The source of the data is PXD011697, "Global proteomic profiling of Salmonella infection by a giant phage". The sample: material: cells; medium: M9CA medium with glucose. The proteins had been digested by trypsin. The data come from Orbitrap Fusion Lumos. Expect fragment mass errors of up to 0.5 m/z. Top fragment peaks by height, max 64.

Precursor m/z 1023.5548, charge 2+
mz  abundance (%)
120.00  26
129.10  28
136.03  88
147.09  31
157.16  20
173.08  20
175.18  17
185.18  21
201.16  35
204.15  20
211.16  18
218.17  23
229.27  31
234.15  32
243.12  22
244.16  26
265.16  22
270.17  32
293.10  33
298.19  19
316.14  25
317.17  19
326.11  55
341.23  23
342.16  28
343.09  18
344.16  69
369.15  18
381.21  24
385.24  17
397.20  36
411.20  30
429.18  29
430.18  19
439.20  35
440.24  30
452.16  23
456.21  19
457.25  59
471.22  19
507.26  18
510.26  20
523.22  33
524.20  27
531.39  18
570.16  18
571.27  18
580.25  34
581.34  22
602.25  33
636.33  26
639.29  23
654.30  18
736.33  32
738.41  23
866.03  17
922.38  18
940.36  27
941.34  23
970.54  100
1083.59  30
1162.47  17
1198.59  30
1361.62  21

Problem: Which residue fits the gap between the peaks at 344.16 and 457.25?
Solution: The residue mass of leucine or isoleucine (L/I) is 113.08, which matches the gap of 113.09.

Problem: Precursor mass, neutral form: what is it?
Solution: A neutral mass of 2045.095 Da follows from (m/z − 1.00728) × 2.

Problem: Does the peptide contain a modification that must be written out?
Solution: No, none.

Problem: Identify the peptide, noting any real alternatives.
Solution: EVDLLDYDLPSAIATLLGK - 99%

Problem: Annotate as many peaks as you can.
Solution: 129.10 -> y1-18 | 136.03 -> Y immonium | 147.09 -> y1 | 201.16 -> a2 | 204.15 -> y2 | 211.16 -> b2-18 | 229.27 -> b2 | 316.14 -> a3 | 326.11 -> b3-18 | 344.16 -> b3 | 429.18 -> a4 | 439.20 -> b4-18 | 457.25 -> b4 | 531.39 -> y5 | 570.16 -> b5 | 602.25 -> y6 | 970.54 -> y10 | 1083.59 -> y11 | 1198.59 -> y12 | 1361.62 -> y13

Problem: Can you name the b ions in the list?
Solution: b2, b3, b4 and b5.

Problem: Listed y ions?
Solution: y1, y2, y5, y6, y10, y11, y12 and y13.